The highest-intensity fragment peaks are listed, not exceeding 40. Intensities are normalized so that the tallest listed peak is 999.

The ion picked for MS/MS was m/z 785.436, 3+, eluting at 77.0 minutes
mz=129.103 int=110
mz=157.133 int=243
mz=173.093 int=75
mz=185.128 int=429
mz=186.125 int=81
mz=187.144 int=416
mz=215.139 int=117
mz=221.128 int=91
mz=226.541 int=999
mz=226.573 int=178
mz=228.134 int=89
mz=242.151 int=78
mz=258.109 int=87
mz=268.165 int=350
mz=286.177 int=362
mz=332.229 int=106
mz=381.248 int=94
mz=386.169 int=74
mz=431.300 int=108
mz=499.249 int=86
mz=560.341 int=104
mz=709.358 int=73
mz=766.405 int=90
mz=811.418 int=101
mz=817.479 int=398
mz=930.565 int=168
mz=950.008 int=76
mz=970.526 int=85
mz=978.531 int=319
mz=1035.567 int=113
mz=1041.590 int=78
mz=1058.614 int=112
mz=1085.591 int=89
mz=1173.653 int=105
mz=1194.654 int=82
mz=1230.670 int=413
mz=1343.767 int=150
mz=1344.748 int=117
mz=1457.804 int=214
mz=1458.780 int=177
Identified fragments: 332.229 = y3; 431.300 = y4; 560.341 = y5; 817.479 = y8; 930.565 = y9; 1058.614 = y10; 1173.653 = y11; 1230.670 = y12; 1343.767 = y13; 1457.804 = y14; 950.008 = y19(2+); 978.531 = y20(2+); 1085.591 = y22(2+); 185.128 = b2; 286.177 = b3; 129.103 = y1-H2O; 1041.590 = y10-NH3; 268.165 = b3-H2O; 381.248 = b4-H2O; 766.405 = b9-H2O; 157.133 = a2; 173.093 = int. AT; 186.125 = int. GK; 187.144 = int. TL-CO; 215.139 = int. TL; 228.134 = int. LN; 242.151 = int. QI; 258.109 = int. GAE
Best hit: LATLGGAEALNLGDQIGSIEVGKK (prob. 99%)
Modified residues: none
Theoretical neutral mass: 2353.2853 Da
Share of listed intensity explained: 70%
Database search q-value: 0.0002
Source protein: Amidohydrolase-related domain-containing protein (FOMPIDRAFT_85725, S8E1X4)
Measured neutral mass: 2353.286 Da
Order taken from the database: L1-A2, G6-L10, G17-I19, G22-K24

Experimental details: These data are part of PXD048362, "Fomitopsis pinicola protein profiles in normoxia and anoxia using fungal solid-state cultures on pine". Species of origin: Fomitopsis pinicola. Peptides were produced with trypsin as the protease. Mass spectrometer: Orbitrap Exploris 480.